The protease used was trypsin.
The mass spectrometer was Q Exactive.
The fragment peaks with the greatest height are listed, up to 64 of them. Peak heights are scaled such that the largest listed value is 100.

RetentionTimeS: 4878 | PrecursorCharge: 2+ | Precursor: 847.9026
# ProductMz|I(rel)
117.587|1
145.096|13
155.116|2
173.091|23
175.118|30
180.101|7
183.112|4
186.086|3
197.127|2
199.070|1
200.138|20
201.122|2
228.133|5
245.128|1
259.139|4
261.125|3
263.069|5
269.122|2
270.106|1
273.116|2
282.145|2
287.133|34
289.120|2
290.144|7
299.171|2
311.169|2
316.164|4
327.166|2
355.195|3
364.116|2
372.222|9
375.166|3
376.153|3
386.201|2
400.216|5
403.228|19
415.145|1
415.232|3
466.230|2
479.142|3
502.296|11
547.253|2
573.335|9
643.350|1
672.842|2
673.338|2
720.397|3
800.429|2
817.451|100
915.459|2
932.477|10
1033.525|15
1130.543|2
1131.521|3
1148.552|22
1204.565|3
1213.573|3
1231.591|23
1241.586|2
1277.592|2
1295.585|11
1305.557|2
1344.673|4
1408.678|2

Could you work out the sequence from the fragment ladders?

For the precursor at m/z 847.9026 in charge state 2+, the neutral mass is 1693.791 Da.

Here is the y series, read from the C-terminus and starting from water plus a proton (19.018):
y1 175.118: +156.100 = R
y2 290.144: +115.026 = D
y3 403.228: +113.084 = L/I
y4 502.296: +99.068 = V
y5 573.335: +71.039 = A
y6 720.397: +147.062 = F
y7 817.451: +97.054 = P
y8 932.477: +115.026 = D
y9 1033.525: +101.048 = T
y10 1148.552: +115.027 = D
y11 1295.585: +147.033 = M(+15.99)
y12 1408.678: +113.093 = L/I
How far from the last y ion to MH+? 286.12 = unidentified residues

With a proton (1.007) as the starting point, the b ladder from the N-terminus reads:
b2 173.091: +172.084 = tentatively A + T, order unknown
b3 287.133: +114.042 = N
b4 400.216: +113.083 = L/I
b5 547.253: +147.037 = M(+15.99)

What the steps support is [gap 172.084]NLM(+15.99)DTDPFAVLDR; they leave the rest open. Read L as L or I.

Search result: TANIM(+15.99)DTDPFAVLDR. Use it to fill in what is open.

- TA: calculated 172.085, observed 172.084
The whole peptide comes to 1693.798 Da, against 1693.791 measured.

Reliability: 99%
Ions assigned: 817.451 is y7, 287.133 is b3, 175.118 is y1, 173.091 is b2, 1231.591 is y11-CH4SO, 1148.552 is y10, 200.138 is NI-CO internal, 403.228 is y3, 1033.525 is y9, 145.096 is a2, 1295.585 is y11, 502.296 is y4, 932.477 is y8, 372.222 is a4, 573.335 is y5, 290.144 is y2, 228.133 is NI internal, 263.069 is M(+15.99)D internal, 400.216 is b4, 316.164 is PFA internal, 1344.673 is y12-CH4SO, 259.139 is a3, 479.142 is M(+15.99)DTD internal, 376.153 is IM(+15.99)D internal, 186.086 is AN internal, 375.166 is NIM(+15.99) internal, 720.397 is y6, 415.232 is PFAV internal, 261.125 is IM(+15.99) internal, 1131.521 is y10-NH3, 273.116 is y2-NH3, 1130.543 is y10-H2O, 1408.678 is y12, 269.122 is b3-H2O, 800.429 is y7-NH3, 547.253 is b5, 364.116 is M(+15.99)DT internal, 299.171 is ANI internal, 915.459 is y8-NH3, 386.201 is y3-NH3, 245.128 is PF internal, 270.106 is b3-NH3